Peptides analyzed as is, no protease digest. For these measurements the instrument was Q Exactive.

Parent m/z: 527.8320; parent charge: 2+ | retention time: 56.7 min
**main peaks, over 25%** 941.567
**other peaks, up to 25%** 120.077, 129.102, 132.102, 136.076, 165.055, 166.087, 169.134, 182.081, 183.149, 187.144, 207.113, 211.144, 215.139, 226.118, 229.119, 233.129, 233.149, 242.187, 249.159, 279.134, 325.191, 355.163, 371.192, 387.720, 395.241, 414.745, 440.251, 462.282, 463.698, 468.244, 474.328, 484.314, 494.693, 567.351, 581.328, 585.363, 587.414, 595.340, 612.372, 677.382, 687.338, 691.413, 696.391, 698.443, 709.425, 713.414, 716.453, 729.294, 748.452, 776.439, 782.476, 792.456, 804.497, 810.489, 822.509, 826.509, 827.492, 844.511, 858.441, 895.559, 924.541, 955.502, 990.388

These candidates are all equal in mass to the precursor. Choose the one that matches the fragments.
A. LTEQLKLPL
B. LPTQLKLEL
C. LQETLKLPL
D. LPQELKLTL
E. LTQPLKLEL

It's D: LPQELKLTL. Matched b and y fragment ions: 6 for A, 6 for B, 6 for C, 13 for D and 5 for E.

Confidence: confident
What each peak is: 132.102 -> y1 | 183.149 -> a2 | 211.144 -> b2 | 215.139 -> y2-H2O | 226.118 -> int. PQ | 233.149 -> y2 | 242.187 -> int. LK | 355.163 -> int. PQE | 371.192 -> int. QEL | 440.251 -> a4 | 462.282 -> b8^2 | 468.244 -> b4 | 474.328 -> y4 | 484.314 -> int. ELKL | 581.328 -> b5 | 587.414 -> y5 | 691.413 -> b6-H2O | 698.443 -> y6-H2O | 709.425 -> b6 | 716.453 -> y6 | 804.497 -> b7-H2O | 822.509 -> b7 | 826.509 -> y7-H2O | 827.492 -> y7-NH3 | 844.511 -> y7 | 924.541 -> y8-NH3 | 941.567 -> y8